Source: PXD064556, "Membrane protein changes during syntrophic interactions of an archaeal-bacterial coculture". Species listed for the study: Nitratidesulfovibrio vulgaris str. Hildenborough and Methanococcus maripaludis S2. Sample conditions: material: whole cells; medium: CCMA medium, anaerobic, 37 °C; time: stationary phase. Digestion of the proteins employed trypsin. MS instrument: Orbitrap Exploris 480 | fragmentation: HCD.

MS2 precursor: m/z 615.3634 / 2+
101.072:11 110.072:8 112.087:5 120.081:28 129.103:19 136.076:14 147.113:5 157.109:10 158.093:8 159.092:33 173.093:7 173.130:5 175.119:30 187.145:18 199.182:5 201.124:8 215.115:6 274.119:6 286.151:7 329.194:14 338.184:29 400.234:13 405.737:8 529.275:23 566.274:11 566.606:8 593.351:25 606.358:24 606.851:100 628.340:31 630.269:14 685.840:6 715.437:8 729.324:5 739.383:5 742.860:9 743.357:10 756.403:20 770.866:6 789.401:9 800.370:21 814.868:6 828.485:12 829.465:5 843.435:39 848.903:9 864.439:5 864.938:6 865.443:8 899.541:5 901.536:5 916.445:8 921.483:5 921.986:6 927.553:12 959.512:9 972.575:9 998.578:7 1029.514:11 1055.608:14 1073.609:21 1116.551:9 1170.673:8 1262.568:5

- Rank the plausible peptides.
  1) RTAWVTLVAGR	99%

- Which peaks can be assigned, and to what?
  606.85 -> p-NH3++; 159.09 -> imm. W; 175.12 -> y1; 606.36 -> p-H2O++; 1073.61 -> y10; 329.19 -> b3; 1055.61 -> b10; 927.55 -> b8; 828.49 -> b7; 157.11 -> y1-H2O; 972.58 -> y9; 715.44 -> y7; 158.09 -> y1-NH3; 405.74 -> b7-H2O++; 286.15 -> y3-NH3; 998.58 -> b9; 215.12 -> y2-NH3; 901.54 -> y8; 112.09 -> imm. R-NH3
Probable co-eluting peptide: LSWSQVEAPGR/2 at m/z 615.32, with 201.12 -> b2; 400.23 -> y4; 529.28 -> y5; 756.40 -> y7; 843.44 -> y8; 1029.51 -> y9; 1116.55 -> y10